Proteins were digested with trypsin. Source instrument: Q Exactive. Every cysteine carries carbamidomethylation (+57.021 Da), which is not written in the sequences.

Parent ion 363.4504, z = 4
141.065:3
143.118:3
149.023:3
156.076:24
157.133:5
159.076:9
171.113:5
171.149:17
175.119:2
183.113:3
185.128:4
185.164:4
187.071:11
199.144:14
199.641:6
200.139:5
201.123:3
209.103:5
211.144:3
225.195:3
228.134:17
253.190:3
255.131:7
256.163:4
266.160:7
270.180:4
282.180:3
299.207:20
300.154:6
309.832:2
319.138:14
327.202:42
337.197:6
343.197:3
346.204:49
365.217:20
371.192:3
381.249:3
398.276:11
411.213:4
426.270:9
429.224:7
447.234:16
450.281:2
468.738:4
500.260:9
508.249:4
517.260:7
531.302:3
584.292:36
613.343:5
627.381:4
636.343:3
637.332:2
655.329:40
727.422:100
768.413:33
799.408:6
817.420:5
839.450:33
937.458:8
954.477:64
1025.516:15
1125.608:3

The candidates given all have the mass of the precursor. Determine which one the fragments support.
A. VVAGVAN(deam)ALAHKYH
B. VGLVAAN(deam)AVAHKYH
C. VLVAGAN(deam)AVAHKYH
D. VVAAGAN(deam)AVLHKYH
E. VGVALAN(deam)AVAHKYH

Option: A; peptide: VVAGVAN(deam)ALAHKYH. Matched b and y ion counts: 13 for A, 6 for B, 5 for C, 7 for D and 7 for E.

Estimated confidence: 98%
Peak assignments: VA-CO internal at 143.118; y1 at 156.076; AL-CO internal at 157.133; AN(deam)-CO internal at 159.076; VA internal at 171.113; a2 at 171.149; AL internal at 185.128; AN(deam) internal at 187.071; b2 at 199.144; AH internal at 209.103; VAG internal at 228.134; ALA internal at 256.163; HK internal at 266.160; b3 at 270.180; a4 at 299.207; N(deam)AL internal at 300.154; y2 at 319.138; b4 at 327.202; AHK internal at 337.197; AN(deam)AL internal at 371.192; a5 at 398.276; b5 at 426.270; y3-H2O at 429.224; y3 at 447.234; LAHK internal at 450.281; AHKY internal at 500.260; y4 at 584.292; y5 at 655.329; y6 at 768.413; y7 at 839.450; y8-NH3 at 937.458; y8 at 954.477; y9 at 1025.516